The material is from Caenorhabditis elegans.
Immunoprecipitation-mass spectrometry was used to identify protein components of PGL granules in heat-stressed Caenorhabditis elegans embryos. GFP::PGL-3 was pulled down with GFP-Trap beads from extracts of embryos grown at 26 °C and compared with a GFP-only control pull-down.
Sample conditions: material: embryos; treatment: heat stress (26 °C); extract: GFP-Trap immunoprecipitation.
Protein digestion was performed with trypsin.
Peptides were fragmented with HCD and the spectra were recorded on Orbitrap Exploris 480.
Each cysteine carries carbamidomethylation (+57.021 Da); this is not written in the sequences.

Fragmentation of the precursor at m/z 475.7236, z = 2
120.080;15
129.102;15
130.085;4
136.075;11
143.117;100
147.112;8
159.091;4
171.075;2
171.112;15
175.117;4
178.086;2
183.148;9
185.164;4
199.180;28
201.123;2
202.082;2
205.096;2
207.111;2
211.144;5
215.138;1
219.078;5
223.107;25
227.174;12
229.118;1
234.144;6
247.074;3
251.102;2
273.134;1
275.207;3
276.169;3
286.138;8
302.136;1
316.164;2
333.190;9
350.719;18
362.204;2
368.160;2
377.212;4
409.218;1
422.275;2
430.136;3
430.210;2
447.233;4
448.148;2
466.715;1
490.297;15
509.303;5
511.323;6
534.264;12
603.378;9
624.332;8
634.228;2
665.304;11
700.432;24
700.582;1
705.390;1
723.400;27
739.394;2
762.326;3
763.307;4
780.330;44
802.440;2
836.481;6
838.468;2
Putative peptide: GIDMSNWK, very high, 99%
Modified residues: none
Elemental formula: C41H63N11O13S
Protein: Spindle-defective protein 5 (spd-5, P91349)
Protein's organism: Caenorhabditis elegans
Stretches of unproven order: G1-I2
Ion assignments:
- y(1)-H2O, 129.102
- y(1)-NH3, 130.085
- a(2), 143.117
- y(1), 147.112
- imm. W, 159.091
- b(2), 171.112
- internal-ID-CO, 201.123
- internal-SN, 202.082
- internal-MS, 219.078
- internal-ID, 229.118
- internal-DM, 247.074
- b(3), 286.138
- y(2)-NH3, 316.164
- y(2), 333.190
- y(3)-NH3, 430.210
- y(3), 447.233
- internal-DMSN, 448.148
- parent-H2O++, 466.715
- y(4), 534.264
- y(5), 665.304
- y(6)-H2O, 762.326
- y(6)-NH3, 763.307
- y(6), 780.330